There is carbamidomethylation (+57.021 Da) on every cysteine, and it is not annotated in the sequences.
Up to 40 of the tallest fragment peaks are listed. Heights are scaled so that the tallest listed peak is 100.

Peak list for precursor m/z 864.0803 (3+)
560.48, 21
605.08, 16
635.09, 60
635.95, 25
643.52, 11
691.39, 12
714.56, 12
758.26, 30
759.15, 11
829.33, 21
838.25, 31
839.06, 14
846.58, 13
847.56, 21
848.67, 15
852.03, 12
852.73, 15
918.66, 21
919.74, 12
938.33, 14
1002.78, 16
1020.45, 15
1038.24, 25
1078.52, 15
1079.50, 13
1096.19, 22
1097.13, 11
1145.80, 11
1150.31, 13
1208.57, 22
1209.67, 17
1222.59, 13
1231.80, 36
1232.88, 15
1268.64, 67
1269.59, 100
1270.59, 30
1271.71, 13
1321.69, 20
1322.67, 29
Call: KYSN[+0.9840]EDTLSVALPYFWEHFDK
Match probability: 0.25
Runners-up: KYSNEDTLSVALPYFWEHFDK as its M+1 isotope (prob. 0.25)
A deamidated peptide is hard to tell from a heavier isotope of the unmodified one.
Neutral mass: 2589.219 Da
Ion assignments (top candidate): 1268.64 = y_9, 635.09 = y_9++, 691.39 = y_10++, 1150.31 = y_19++, 1231.80 = y_20++, 1322.67 = b_12, 1222.59 = b_20++ or y_20-H2O++

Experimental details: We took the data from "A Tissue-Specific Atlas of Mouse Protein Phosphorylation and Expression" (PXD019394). Taxon: Mus musculus. The sample: run type: fraction series; material: brain; extract: whole proteome, in-gel tryptic digest; fraction: 8. The digest was prepared with trypsin. Precursors were fragmented using CID; instrument: LTQ Orbitrap. Fragment tolerance: 0.5 m/z.